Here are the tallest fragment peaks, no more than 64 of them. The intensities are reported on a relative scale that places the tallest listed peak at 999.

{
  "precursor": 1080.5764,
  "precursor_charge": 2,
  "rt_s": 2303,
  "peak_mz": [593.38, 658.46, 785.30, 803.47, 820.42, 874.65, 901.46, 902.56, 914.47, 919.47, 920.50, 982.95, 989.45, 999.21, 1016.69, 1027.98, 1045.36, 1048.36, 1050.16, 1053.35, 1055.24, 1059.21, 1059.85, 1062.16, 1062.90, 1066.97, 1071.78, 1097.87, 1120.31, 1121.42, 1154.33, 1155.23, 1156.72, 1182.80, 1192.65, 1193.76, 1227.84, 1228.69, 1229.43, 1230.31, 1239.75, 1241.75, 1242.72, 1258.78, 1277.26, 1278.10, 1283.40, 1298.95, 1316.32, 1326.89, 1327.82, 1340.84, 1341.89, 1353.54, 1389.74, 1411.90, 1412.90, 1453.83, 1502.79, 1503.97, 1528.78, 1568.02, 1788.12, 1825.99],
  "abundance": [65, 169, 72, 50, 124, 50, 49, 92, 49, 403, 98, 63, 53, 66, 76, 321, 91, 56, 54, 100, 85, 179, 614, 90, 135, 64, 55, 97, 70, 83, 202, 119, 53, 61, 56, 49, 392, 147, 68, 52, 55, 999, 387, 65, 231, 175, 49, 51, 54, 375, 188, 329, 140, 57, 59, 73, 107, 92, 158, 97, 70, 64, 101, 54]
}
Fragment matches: y6 (658.46), y8 +MI (902.56), y11 +PEI (1241.75), y12 +V (1340.84), y13 +I (1453.83), y14 +N (1568.02), y16 +GY (1788.12), b5 (593.38), b7 +NI (820.42), b8 +V (919.47), b11 +PEI (1258.78), b12 +M (1389.74), b13 +I (1502.79), b16 +PLI (1825.99), b7-NH3 (803.47), b8-H2O (901.46), p-H2O^2 (1071.78), b8+i (920.50), y11+i (1242.72), y12+i (1341.89), b13+i (1503.97)
First choice: KEDGYNIVPEIMIPLIGMK
Conf.: confident
Lower-ranked matches: none
Modifications: none
Elemental formula: C98H162N22O28S2
Calculated mass: 2159.1370 Da
Explained intensity: 41%
Residues whose order the peaks leave open: K1-D3, G4-Y5, P9-I11, P14-I16, G17-K19

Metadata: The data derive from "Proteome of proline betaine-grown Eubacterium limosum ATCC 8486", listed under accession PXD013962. The sample is from Eubacterium limosum. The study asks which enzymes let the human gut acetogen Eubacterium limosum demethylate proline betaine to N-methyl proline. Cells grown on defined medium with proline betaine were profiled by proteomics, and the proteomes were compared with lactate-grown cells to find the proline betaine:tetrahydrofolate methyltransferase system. Experimental condition: strain: ATCC 8486; material: cells; medium: defined medium with 50 mM proline betaine; treatment: growth substrate proline betaine. The enzyme used for digestion was trypsin. MS used: Orbitrap Fusion. Fragment masses are of low resolution, good to about 0.5 m/z.